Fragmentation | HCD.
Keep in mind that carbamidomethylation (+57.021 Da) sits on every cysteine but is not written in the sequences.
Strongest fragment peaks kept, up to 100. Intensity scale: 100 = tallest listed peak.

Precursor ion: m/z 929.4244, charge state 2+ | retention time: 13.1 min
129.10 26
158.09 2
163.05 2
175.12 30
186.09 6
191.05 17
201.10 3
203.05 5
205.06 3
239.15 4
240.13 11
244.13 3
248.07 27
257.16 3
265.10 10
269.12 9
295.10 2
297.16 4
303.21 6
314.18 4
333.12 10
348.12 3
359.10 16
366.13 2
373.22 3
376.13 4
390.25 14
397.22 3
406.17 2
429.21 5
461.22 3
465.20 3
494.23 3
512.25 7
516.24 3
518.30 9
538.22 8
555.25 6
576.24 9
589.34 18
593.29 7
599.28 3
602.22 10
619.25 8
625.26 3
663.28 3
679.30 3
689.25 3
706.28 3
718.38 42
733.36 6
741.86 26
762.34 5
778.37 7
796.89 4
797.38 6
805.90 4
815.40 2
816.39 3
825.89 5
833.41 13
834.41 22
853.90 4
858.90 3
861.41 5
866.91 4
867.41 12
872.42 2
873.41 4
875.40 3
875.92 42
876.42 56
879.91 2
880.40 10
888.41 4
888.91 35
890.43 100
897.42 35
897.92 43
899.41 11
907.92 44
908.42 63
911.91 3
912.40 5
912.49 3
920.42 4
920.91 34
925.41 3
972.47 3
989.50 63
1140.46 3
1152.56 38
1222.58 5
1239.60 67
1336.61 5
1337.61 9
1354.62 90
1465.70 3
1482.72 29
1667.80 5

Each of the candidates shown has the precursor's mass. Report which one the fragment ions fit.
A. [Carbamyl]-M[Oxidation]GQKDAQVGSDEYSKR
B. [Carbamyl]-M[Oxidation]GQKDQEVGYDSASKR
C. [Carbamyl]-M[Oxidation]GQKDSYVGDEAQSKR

Answer: C
Count the b and y ions that match: 15 for A, 14 for B and 23 for C.

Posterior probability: 0.99
Explained peaks: 158.09 y1-NH3; 163.05 a1; 175.12 y1; 186.09 internal GQ; 191.05 b1; 244.13 internal KD; 248.07 b2; 257.16 internal QK; 303.21 y2; 314.18 internal GQK; 348.12 internal DSY-H2O; 359.10 b3-NH3; 366.13 internal DSY; 373.22 y3-NH3; 376.13 b3; 390.25 y3; 429.21 internal GQKD; 465.20 internal DSYV; 494.23 internal KDSY; 518.30 y4; 555.25 b5-CH4SO; 589.34 y5; 602.22 b5-NH3; 619.25 b5; 689.25 b6-NH3; 706.28 b6; 718.38 y6; 741.86 y13^2; 796.89 y14-H2O^2; 797.38 y14-NH3^2; 805.90 y14^2; 815.40 y7-H2O; 816.39 y7-NH3; 825.89 y15-NH3^2; 833.41 y7; 834.41 y15^2; 872.42 y8-H2O; 873.41 y8-NH3; 890.43 y8; 897.42 prec-CH4SO^2; 897.92 prec-CH4SO^2 isotope; 920.42 prec-H2O^2; 920.91 prec-NH3^2; 972.47 y9-NH3; 989.50 y9; 1140.46 b10; 1152.56 y10; 1222.58 y11-NH3; 1239.60 y11; 1336.61 y12-H2O; 1337.61 y12-NH3; 1354.62 y12; 1465.70 y13-NH3; 1482.72 y13; 1667.80 y15